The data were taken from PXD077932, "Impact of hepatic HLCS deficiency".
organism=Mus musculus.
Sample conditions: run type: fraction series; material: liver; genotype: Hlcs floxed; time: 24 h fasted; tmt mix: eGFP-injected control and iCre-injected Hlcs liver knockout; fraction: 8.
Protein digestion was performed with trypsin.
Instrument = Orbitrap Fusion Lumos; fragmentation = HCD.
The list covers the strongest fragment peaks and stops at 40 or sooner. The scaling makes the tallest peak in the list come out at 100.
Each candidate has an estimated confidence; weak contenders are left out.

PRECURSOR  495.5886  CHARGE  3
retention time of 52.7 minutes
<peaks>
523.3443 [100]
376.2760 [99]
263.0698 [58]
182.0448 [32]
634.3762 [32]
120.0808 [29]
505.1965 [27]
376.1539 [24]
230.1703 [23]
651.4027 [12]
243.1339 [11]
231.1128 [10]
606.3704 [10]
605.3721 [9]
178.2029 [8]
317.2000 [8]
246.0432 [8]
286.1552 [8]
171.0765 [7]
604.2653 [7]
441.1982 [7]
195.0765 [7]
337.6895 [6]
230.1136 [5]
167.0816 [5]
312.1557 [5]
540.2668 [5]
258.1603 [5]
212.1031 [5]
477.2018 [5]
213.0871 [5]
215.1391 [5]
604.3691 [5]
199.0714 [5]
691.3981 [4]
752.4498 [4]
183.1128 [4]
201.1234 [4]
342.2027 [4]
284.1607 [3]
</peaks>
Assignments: 376.2760 = y1, 523.3443 = y2, 651.4027 = y3, 752.4498 = y4, 263.0698 = b2, 376.1539 = b3, 505.1965 = b4, 604.2653 = b5, 634.3762 = y3-NH3, 199.0714 = b2-CH4SO, 312.1557 = b3-CH4SO, 441.1982 = b4-CH4SO, 540.2668 = b5-CH4SO, 477.2018 = a4, 212.1031 = TQ-H2O internal, 215.1391 = IE-CO internal, 230.1136 = TQ internal, 243.1339 = IE internal, 342.2027 = IEV internal, 120.0808 = imm. F, 230.1703 = cleaved tag
Suggested sequence: DM[Oxidation]IEVETQFK[TMT6plex] [firm]
PTMs: oxidation on M2 and a TMT 6/10/11-plex tag on K10
Mass error: +0.6 ppm
Share of listed intensity explained: 76%
Bonds covered: 8 of 9
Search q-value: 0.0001
Protein: Endoplasmic reticulum aminopeptidase 1 (Erap1, Q9EQH2)
Residues: 680-689
Organism: Mus musculus